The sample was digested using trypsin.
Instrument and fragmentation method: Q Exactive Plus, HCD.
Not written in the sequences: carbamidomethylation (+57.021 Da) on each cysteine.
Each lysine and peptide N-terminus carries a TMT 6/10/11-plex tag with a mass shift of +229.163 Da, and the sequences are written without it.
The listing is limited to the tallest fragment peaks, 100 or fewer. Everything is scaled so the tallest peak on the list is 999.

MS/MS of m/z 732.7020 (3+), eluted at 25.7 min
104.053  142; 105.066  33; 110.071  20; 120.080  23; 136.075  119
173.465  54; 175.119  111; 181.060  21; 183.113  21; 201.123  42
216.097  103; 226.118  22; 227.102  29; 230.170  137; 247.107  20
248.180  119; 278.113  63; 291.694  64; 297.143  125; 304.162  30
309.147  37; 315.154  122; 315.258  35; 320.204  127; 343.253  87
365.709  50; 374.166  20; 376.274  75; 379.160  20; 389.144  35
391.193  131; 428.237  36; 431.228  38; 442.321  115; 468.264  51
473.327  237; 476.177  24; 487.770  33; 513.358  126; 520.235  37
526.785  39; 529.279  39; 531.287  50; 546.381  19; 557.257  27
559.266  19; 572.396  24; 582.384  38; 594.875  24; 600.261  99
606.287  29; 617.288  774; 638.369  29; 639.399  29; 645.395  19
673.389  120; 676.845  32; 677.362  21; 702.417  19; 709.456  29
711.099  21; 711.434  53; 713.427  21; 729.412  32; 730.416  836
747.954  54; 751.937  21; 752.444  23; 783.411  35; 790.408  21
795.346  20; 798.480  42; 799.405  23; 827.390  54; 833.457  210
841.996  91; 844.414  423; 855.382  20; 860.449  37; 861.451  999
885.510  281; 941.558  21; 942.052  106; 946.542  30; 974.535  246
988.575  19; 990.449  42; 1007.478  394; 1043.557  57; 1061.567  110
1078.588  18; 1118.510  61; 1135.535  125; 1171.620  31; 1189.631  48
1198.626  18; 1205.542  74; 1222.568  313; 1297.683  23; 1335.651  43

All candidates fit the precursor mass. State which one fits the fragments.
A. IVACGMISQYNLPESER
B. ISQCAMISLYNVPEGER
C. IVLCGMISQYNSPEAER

Answer: A, IVACGMISQYNLPESER. b and y ions matched in the spectrum: 20 for A, 3 for B and 4 for C.

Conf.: almost certain
Matched peaks: b6 at 861.451 | b5 at 730.416 | y5 at 617.288 | y7 at 844.414 | y8 at 1007.478 | y10 at 1222.568 | b7 at 974.535 | a6 at 833.457 | imm(M) at 104.053 | intact tag at 230.170 | y3 at 391.193 | b3 at 513.358 | y9 at 1135.535 | b4 at 673.389 | imm(Y) at 136.075 | b2 at 442.321 | y1 at 175.119 | b8 at 1061.567 | internal SQ at 216.097 | y5-NH3 at 600.261 | b1 at 343.253 | y10-NH3 at 1205.542 | internal YN at 278.113 | y9-NH3 at 1118.510 | b8-H2O at 1043.557 | y7-NH3 at 827.390 | b9 at 1189.631 | y11 at 1335.651 | internal IS at 201.123 | y8-NH3 at 990.449 | y4 at 520.235 | y5++ at 309.147 | a1 at 315.258 | b9-H2O at 1171.620 | y2 at 304.162 | a7 at 946.542 | internal PE at 227.102 | internal IS-H2O at 183.113 | internal SQY at 379.160 | y3-NH3 at 374.166 | y9-H2O++ at 559.266 | a5 at 702.417 | a4 at 645.395